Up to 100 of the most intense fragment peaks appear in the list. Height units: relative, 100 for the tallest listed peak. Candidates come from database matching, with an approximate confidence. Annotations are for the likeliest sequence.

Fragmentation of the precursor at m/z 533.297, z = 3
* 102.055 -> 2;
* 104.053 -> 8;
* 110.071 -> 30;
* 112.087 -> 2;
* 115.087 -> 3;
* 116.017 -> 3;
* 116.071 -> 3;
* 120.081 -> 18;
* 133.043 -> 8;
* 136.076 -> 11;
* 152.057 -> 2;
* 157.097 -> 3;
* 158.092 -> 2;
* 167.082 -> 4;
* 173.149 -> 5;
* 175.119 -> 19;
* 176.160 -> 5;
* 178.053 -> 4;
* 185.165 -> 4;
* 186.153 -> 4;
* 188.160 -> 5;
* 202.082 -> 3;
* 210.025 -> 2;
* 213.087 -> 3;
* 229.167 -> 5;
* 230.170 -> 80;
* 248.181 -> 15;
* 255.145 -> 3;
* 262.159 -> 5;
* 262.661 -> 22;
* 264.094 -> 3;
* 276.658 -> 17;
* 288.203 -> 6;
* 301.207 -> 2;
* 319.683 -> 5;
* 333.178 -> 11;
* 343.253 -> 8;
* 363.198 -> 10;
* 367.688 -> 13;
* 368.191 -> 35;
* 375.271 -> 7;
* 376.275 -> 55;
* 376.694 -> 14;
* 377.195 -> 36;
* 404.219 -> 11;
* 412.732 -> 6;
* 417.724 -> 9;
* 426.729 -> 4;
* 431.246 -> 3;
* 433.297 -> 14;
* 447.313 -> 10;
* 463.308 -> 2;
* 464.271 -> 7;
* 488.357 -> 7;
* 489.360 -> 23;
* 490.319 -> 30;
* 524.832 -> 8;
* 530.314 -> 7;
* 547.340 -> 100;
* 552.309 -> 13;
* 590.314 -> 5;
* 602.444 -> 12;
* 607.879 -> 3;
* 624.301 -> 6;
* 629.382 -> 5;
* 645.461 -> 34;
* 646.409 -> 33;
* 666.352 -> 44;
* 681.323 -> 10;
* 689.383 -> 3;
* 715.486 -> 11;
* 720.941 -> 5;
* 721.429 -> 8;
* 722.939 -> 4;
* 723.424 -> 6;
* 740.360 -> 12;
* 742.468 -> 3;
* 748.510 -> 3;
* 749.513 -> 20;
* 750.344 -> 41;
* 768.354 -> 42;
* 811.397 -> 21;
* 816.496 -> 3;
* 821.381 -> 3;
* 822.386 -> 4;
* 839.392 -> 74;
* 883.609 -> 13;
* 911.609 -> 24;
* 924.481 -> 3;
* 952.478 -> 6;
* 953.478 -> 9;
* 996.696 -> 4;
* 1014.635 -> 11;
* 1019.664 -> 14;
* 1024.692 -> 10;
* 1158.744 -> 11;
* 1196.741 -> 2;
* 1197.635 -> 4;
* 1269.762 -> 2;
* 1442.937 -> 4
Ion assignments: 376.28 (y1 +K(+229.16)), 433.30 (y2 +G), 490.32 (y3 +G), 547.34 (y4 +G), 646.41 (y5 +V), 464.27 (b2 +(+229.16)-FS), 624.30 (b3 +C(+57.02)), 681.32 (b4 +G), 768.35 (b5 +S), 839.39 (b6 +A), 952.48 (b7 +I), 530.31 (y4-NH3), 629.38 (y5-NH3), 742.47 (y6-NH3), 750.34 (b5-H2O), 821.38 (b6-H2O), 740.36 (a5), 811.40 (a6), 924.48 (a7), 120.08 (F immonium), 133.04 (C(cam) immonium), 230.17 (tag ion)
Possible sequences: {"(+229.16)-FSC(+57.02)GSAIVGGGK(+229.16)": 0.99}
Modified residues: a TMT 6/10/11-plex tag on the N-terminus, carbamidomethylation on C3 and a TMT 6/10/11-plex tag on K12; Molecular formula: C64[13C]8H118N16[15N]2O20S; Share of listed intensity explained: 45%; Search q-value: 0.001; Organism: Homo sapiens; Specificity: one end was not made by the enzyme; Order not shown by the fragments: F1-S2

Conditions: The sample was sourced from Homo sapiens. Experimental condition: material: esophageal biopsy; multiplexed: Barrett's esophagus, paired adjacent normal and non-Barrett's control biopsies. Proteins were cut into peptides with trypsin. Spectrometer: Q Exactive HF-X. The peak lists were processed by MaxQuant, which moves fragments of known charge to their 1+ m/z.